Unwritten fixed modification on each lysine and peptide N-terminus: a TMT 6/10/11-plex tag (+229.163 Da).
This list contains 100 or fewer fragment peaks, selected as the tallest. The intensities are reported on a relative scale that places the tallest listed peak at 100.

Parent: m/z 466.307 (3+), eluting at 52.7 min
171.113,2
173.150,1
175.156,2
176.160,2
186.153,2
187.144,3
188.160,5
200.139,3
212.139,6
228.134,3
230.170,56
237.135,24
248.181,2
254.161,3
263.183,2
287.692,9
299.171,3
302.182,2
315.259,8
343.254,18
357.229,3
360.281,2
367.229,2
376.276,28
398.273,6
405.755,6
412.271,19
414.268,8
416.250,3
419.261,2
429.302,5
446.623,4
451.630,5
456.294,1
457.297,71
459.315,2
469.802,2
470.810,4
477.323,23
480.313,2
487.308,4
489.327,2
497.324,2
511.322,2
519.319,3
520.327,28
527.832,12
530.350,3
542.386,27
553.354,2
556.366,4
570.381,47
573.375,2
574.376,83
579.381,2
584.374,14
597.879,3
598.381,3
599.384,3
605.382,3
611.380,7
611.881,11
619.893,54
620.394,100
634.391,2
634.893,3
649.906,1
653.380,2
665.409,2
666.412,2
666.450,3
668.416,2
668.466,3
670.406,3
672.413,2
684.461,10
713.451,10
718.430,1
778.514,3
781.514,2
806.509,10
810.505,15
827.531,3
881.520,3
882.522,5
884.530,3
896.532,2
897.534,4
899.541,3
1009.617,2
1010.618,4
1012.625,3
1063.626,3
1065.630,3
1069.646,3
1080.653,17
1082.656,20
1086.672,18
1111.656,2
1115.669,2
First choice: LNLPRPTK [0.99]
Mods: only the fixed ones
Chemical formula: C58[13C]8H115N15[15N]2O15
Explained intensity: 51%
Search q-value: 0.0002
Protein match: Titin (sls, Q9I7U4)
Taxon: Drosophila melanogaster
Measured neutral mass: 1395.899 Da
Fragment ions: 574.376 (y3), 457.297 (b2), 230.170 (whole tag), 570.381 (b3), 376.276 (y1), 542.386 (a3), 477.323 (y2), 412.271 (b5(2+)), 343.254 (b1), 810.505 (y5-NH3), 527.832 (y7(2+)), 713.451 (y4-NH3), 806.509 (b5-NH3), 287.692 (y3(2+)), 315.259 (a1), 414.268 (y5(2+)), 405.755 (y5-NH3(2+)), 429.302 (a2), 470.810 (y6(2+)), 556.366 (y3-H2O), 200.139 (int(NL-CO)), 254.161 (int(PR)), 827.531 (y5), 519.319 (y7-NH3(2+)), 357.229 (y4-NH3(2+)), 228.134 (int(NL)), 459.315 (y2-H2O), 553.354 (b3-NH3), 511.322 (b7(2+))

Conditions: Species: Drosophila melanogaster. Sample details: run type: fraction series; strain: w1118; material: thorax (skeletal muscle), male; mixed conditions: age 1 week and 8 weeks; fraction: 12. Digestion enzyme: trypsin. Instrument: Orbitrap Fusion; fragmentation: HCD.